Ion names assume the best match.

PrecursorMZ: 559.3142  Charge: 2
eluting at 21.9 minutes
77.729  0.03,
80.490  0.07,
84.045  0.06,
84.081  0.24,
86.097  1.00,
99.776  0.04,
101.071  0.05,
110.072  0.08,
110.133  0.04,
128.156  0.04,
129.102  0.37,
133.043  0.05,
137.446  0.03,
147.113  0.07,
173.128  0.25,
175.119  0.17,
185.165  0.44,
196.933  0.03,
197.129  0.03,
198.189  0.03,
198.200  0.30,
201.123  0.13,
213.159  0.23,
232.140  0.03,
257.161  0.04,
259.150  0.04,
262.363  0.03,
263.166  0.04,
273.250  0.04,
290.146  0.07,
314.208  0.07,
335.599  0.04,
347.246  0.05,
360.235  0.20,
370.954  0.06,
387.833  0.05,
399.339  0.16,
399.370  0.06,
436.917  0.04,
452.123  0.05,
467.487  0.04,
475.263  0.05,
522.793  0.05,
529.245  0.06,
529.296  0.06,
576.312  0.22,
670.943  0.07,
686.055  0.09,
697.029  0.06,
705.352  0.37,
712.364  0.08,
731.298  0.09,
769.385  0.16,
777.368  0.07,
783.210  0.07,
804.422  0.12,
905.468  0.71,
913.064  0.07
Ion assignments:
- 147.11: y1
- 360.24: y3
- 475.26: y4
- 576.31: y5
- 705.35: y6
- 804.42: y7
- 905.47: y8
- 213.16: b2
- 314.21: b3
- 129.10: y1-H2O
- 185.17: a2
- 173.13: int. VT-CO
- 201.12: int. VT
- 84.05: E-H2O immonium
- 84.08: K-NH3 immonium
- 86.10: L/I immonium
Best hit: IVTVETDGRK
Probability correct: 99%
Close rivals: nothing close
Elemental formula: C47H84N14O17; Calculated monoisotopic mass: 1116.6139 Da; Error: -0.0 ppm; Intensity explained: 62%; Cleavages seen: 7 of 9; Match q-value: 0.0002; From protein: T-complex protein 1 subunit gamma (A0A3Q0KEY1); Position in protein: 183-192

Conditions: organism=Schistosoma mansoni. Sample details: material: esophageal fragment; time: adult, 45 days after mouse infection. Digestion was done with trypsin.